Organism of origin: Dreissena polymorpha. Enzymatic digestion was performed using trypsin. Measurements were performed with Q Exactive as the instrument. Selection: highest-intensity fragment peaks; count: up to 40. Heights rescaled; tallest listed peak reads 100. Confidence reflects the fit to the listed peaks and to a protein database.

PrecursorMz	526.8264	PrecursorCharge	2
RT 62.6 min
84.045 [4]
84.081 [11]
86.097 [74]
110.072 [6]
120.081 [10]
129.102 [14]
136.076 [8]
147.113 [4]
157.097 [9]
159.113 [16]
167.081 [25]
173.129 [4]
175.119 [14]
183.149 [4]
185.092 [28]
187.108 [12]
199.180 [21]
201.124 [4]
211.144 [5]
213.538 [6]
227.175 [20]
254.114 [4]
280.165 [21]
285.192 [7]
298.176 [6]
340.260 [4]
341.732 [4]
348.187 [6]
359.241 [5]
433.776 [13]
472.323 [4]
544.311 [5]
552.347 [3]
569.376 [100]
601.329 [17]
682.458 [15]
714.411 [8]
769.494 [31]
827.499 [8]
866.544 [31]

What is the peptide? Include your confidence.
VSPSLPILAR
Chance of being right: 99%

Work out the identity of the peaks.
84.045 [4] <?>
84.081 [11] <?>
86.097 [74] <immonium L/I>
110.072 [6] <?>
120.081 [10] <?>
129.102 [14] <?>
136.076 [8] <?>
147.113 [4] <?>
157.097 [9] <int(SP-CO)>
159.113 [16] <a2>
167.081 [25] <int(SP-H2O)>
173.129 [4] <int(SL-CO)>
175.119 [14] <y1>
183.149 [4] <int(LP-CO)>
185.092 [28] <int(SP)>
187.108 [12] <b2>
199.180 [21] <int(IL-CO)>
201.124 [4] <int(SL)>
211.144 [5] <int(LP)>
213.538 [6] <?>
227.175 [20] <int(IL)>
254.114 [4] <?>
280.165 [21] <int(PSL-H2O)>
285.192 [7] <y5 2+>
298.176 [6] <int(PSL)>
340.260 [4] <?>
341.732 [4] <y6 2+>
348.187 [6] <?>
359.241 [5] <y3>
433.776 [13] <y8 2+>
472.323 [4] <y4>
544.311 [5] <?>
552.347 [3] <y5-NH3>
569.376 [100] <y5>
601.329 [17] <?>
682.458 [15] <y6>
714.411 [8] <?>
769.494 [31] <y7>
827.499 [8] <?>
866.544 [31] <y8>